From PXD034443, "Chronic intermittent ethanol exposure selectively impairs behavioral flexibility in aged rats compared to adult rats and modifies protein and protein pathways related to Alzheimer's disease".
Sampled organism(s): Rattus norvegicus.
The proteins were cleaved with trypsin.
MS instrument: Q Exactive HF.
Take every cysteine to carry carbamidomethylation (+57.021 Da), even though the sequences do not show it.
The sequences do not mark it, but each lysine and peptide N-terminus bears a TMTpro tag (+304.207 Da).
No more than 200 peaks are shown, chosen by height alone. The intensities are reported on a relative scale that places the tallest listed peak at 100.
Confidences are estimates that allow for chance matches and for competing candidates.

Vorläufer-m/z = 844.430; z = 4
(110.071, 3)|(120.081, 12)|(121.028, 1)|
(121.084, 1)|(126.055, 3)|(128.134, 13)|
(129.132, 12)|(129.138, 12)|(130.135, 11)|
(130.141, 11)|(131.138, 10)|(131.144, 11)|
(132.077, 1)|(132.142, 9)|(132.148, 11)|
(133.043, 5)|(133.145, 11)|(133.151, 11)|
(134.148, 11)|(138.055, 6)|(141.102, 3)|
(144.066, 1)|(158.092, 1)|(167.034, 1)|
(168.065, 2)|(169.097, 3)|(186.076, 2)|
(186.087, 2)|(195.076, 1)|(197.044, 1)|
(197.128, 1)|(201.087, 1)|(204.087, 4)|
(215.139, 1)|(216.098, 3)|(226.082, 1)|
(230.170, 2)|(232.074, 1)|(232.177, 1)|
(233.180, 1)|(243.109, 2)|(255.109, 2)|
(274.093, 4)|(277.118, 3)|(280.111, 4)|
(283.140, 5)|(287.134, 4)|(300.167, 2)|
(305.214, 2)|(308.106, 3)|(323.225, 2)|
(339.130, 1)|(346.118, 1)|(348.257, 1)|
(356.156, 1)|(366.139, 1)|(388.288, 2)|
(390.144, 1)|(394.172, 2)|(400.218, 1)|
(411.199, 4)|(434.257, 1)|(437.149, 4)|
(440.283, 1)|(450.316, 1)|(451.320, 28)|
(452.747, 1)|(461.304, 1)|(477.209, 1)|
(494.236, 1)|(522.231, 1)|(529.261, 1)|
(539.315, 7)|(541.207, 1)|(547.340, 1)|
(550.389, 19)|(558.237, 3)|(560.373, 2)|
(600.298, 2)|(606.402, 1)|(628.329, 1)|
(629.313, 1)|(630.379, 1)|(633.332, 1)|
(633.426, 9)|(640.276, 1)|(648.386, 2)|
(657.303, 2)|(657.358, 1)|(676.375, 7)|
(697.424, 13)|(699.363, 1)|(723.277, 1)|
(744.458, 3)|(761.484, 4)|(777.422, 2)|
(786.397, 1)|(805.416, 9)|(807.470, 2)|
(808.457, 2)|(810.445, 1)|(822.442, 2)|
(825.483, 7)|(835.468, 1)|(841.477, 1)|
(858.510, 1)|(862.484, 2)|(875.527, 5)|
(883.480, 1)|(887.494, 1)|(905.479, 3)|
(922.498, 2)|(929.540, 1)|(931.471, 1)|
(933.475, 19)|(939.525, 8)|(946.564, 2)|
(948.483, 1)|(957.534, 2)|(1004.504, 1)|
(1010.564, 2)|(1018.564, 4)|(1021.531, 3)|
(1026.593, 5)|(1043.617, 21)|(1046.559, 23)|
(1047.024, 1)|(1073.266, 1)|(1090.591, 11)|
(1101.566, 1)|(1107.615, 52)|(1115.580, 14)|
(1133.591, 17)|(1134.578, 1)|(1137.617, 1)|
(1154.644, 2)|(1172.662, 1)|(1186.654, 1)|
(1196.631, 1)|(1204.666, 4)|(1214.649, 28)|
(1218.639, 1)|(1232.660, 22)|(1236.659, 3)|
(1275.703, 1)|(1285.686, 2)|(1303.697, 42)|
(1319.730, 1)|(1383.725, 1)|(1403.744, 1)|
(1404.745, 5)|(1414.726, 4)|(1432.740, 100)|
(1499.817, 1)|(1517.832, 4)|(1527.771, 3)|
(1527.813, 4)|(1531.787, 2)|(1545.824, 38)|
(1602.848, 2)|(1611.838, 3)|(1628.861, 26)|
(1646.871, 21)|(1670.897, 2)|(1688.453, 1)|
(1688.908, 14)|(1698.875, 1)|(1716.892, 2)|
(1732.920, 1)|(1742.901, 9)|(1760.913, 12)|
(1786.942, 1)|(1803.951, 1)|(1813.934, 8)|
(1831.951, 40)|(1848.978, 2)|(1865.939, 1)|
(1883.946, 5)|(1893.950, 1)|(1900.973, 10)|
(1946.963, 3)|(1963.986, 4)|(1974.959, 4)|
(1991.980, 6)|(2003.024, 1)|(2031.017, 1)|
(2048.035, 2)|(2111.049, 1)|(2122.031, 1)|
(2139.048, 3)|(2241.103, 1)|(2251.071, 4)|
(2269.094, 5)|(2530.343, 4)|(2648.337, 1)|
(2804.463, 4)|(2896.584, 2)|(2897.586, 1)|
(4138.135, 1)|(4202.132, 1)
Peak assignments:
110.071  immonium H
120.081  immonium F
121.084  immonium F 13C
128.134  reporter ion
129.132  reporter ion
129.138  reporter ion
130.135  reporter ion
130.141  reporter ion
131.138  reporter ion
131.144  reporter ion
132.142  reporter ion
132.148  reporter ion
133.043  immonium C(cam)
133.145  reporter ion
133.151  reporter ion
134.148  reporter ion
141.102  PA-CO internal
158.092  NA-CO internal
169.097  PA internal
186.087  NA internal
197.128  IT-H2O internal
201.087  AE internal
215.139  IT internal
216.098  TN internal
232.074  AC internal
243.109  NQ internal
277.118  FE internal
280.111  CF-CO internal
283.140  PAN internal
287.134  TNA internal
305.214  intact tag
308.106  CF internal
346.118  NAC internal
348.257  a1
390.144  NQM(+15.99) internal
400.218  ITNA internal
411.199  PANQ internal
437.149  CFE internal
451.320  y1
539.315  b2
550.389  y2
558.237  PANQM(+15.99) internal
633.426  y3-CH4SO
657.303  PANQM(+15.99)V internal
676.375  b3
697.424  y3
761.484  y4-CH4SO
777.422  a4
805.416  b4
807.470  y4-H2O
808.457  y4-NH3
825.483  y4
875.527  y5-CH4SO
905.479  a5
922.498  y5-NH3
933.475  b5
939.525  y5
946.564  y6-CH4SO
1010.564  y6
1018.564  a6
1043.617  y7-CH4SO
1046.559  b6
1090.591  y7-NH3
1107.615  y7
1115.580  b7-H2O
1133.591  b7
1172.662  y8-CH4SO
1204.666  a8
1214.649  b8-H2O
1218.639  y8-H2O
1232.660  b8
1236.659  y8
1275.703  a9
1285.686  b9-H2O
1303.697  b9
1319.730  y9-CH4SO
1383.725  y9
1404.745  a10
1414.726  b10-H2O
1432.740  b10
1517.832  a11
1527.813  b11-H2O
1545.824  b11
1628.861  b12-H2O
1646.871  b12
1732.920  a13
1742.901  b13-H2O
1760.913  b13
1803.951  a14
1813.934  b14-H2O
1831.951  b14
1963.986  a15
1974.959  b15-NH3
1991.980  b15
2111.049  a16
2122.031  b16-NH3
2139.048  b16
2251.071  b17-NH3
Plausible peptides: {"AYHEQLSVAEITNACFEPANQM(+15.99)VK": "very high, 99%"}
Elemental formula: C135[13C]14H234N34[15N]4O46S2; Share of listed intensity explained: 84%; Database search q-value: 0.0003; Observed mass: 3373.691 Da; Order not fixed by the main ion series: A1-Y2